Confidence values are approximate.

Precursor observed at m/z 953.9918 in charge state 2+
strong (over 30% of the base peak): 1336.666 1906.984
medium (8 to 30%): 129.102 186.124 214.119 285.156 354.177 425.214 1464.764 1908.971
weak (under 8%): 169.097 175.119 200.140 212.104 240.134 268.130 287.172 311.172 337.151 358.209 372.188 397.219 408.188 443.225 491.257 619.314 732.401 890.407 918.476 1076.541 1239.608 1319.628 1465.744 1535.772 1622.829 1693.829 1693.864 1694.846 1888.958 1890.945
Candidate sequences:
1. NVASAKPYGTWLQQSTR - near certain, 99%
Formula: C84H131N25O26 | Monoisotopic mass: 1905.9697 Da | Explained intensity: 80% | Backbone bonds with an ion: 12 of 16 | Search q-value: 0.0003 | Protein: glutamate synthase (ferredoxin) (LOC100827937, I1GRK9) | Position in protein: 502-518 | Taxon: Brachypodium distachyon | Precursor neutral mass: 1905.969 Da
Fragment ions: y1 (175.119) | a2 (186.124) | internal AK (200.140) | b2 (214.119) | b3-NH3 (268.130) | b3 (285.156) | internal SAK (287.172) | b4-H2O (354.177) | internal ASAK (358.209) | b4 (372.188) | b5-H2O (425.214) | b5 (443.225) | y4 (491.257) | y5 (619.314) | y6 (732.401) | y7 (918.476) | y9 (1076.541) | y10 (1239.608) | y11-NH3 (1319.628) | y11 (1336.666) | y12 (1464.764) | y14 (1622.829) | y15 (1693.864) | precursor (1906.984)

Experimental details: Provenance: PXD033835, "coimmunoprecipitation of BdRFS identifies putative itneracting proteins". Organism: Brachypodium distachyon. The sample: material: leaf; health: healthy; extract: co-immunoprecipitation eluate, in-gel trypsin digest. Enzymatic digestion was performed using trypsin. The measurements were made on Q Exactive HF. Fragment peaks have been charge-reduced to 1+ wherever their charge could be determined.